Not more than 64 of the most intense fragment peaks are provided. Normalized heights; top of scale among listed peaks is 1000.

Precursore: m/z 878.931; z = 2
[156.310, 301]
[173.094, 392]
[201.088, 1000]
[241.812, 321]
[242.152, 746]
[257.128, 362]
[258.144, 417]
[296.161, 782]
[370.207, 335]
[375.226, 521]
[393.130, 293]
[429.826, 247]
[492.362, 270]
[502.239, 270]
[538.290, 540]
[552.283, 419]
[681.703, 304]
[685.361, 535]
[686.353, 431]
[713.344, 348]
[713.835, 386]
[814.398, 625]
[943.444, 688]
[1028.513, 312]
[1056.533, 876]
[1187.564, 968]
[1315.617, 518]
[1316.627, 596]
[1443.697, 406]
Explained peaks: a2 (173.094), b2 (201.088), int(LQ) (242.152), int(QQ) (257.128), y2-H2O (258.144), b3-H2O (296.161), y3 (375.226), y4 (538.290), b5-H2O (552.283), y5 (685.361), y11-H2O++ (713.344), y11-NH3++ (713.835), b7 (814.398), b8 (943.444), y8 (1056.533), y9 (1187.564), y10 (1315.617), y10 isotope (1316.627), y11 (1443.697)
Shortlist:
* EALQQMIEEFYVEK (prob. 99%)
Formula: C79H121N17O26S
Calculated monoisotopic mass: 1755.8389 Da
Share of listed intensity explained: 78%
Bonds covered: 10 of 13
Precursor neutral mass: 1755.847 Da

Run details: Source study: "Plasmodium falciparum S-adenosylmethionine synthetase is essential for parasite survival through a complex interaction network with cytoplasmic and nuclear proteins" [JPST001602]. Sample details: organism: Plasmodium falciparum; strain: NF54; extract: streptavidin pull-down of biotinylated proteins; method: nanoLC-MS/MS Orbitrap Exploris 480 DDA positive mode. The proteins underwent trypsin digestion. Precursor fragmentation: HCD.